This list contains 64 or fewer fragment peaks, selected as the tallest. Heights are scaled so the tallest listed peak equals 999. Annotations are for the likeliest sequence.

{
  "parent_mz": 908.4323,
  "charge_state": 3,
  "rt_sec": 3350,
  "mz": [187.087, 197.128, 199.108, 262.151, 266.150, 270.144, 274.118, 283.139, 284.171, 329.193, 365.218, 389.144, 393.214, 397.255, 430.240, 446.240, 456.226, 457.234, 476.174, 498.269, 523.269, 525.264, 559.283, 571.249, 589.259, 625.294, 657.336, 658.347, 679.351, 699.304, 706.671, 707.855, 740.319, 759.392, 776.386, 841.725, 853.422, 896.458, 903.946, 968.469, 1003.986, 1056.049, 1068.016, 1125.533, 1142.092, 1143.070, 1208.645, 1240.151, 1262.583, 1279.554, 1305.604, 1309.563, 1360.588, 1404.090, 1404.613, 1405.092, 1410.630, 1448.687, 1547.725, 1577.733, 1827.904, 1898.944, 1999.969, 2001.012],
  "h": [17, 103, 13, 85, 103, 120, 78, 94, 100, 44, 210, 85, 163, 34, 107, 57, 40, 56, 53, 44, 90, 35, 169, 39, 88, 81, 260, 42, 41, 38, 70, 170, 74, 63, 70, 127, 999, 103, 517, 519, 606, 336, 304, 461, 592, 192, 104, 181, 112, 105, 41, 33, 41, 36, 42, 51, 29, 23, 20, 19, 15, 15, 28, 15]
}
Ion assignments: y(3) +PGR = 329.193 | y(4) +T = 430.240 | y(5) +E = 559.283 | y(11)²⁺ = 657.336 | y(12)²⁺ +T = 707.855 | y(13)²⁺ +H = 776.386 | y(15)²⁺ +PG = 853.422 | y(16)²⁺ +T = 903.946 | y(17)²⁺ +E = 968.469 | y(18)²⁺ +A = 1003.986 | y(19)²⁺ +Q = 1068.016 | y(20)²⁺ +D = 1125.533 | y(22)³⁺ +SW = 841.725 | y(23)²⁺ +S = 1305.604 | b(5) = 589.259 | b(13) = 1410.630 | b(3)-H2O = 270.144 | b(4)-H2O = 456.226 | b(5)-H2O = 571.249 | b(6)-H2O = 699.304 | internal TP = 199.108 | internal SW = 274.118 | internal SWD = 389.144 | internal SSWD = 476.174
Rank 1: LSSWDQAETPGHTPSLRWDETPGR
Estimated confidence: secure
Next best: none close
Modifications: none; Elemental formula: C118H175N35O40; Calculated monoisotopic mass: 2722.2736 Da; Precursor error: +0.6 ppm; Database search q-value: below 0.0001; Protein's organism: Mus musculus

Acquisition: Sample source (organism): Mus musculus. Sample details: material: nuclear extract; extract: GFP-trap immunoprecipitate. The sample was digested using trypsin. Run on Q Exactive HF-X, fragmented with HCD.